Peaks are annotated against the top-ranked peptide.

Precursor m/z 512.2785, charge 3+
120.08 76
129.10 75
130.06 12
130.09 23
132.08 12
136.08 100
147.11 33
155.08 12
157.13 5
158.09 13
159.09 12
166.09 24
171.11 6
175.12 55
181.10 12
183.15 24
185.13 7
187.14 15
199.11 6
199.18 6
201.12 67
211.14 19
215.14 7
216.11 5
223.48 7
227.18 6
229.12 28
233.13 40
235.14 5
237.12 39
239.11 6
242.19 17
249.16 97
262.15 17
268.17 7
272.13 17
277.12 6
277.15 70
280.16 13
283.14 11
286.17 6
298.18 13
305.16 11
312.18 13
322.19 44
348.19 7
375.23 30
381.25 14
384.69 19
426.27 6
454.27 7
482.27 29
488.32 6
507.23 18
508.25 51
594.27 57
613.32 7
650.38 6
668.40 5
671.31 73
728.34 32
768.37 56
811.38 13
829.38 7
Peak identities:
* 120.08 = immonium F
* 136.08 = immonium Y
* 158.09 = y1-17
* 171.11 = internal-PT-28
* 175.12 = y1
* 181.10 = internal-PT-18
* 199.11 = internal-PT
* 199.18 = internal-IL-28
* 201.12 = a2
* 227.18 = internal-IL
* 229.12 = b2
* 242.19 = internal-LK
* 277.12 = internal-EF
* 280.16 = internal-PTV-18
* 298.18 = internal-PTV
* 305.16 = y2-17
* 322.19 = y2
* 375.23 = b7-18^2+
* 384.69 = y6^2+
* 426.27 = internal-KPTV
* 508.25 = y4
* 650.38 = b6-18
* 668.40 = b6
* 671.31 = y5
* 768.37 = y6
Peptide call: DILKPTVPYGEFR - confident
Modifications: none
Elemental formula: C72H111N17O20
Calculated monoisotopic mass: 1533.8191 Da
Intensity explained: 47%
Protein's organism: Mus musculus
Order taken from the database: D1-I2, L3-T6, G10-E11

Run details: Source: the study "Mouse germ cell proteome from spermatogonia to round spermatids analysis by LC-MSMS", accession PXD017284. Sampled organism(s): Mus musculus. Sample conditions: material: male germ cells; fraction: fraction 3. Protease for the digest: trypsin. The measurements used Q Exactive HF as the mass spectrometer and HCD for fragmentation.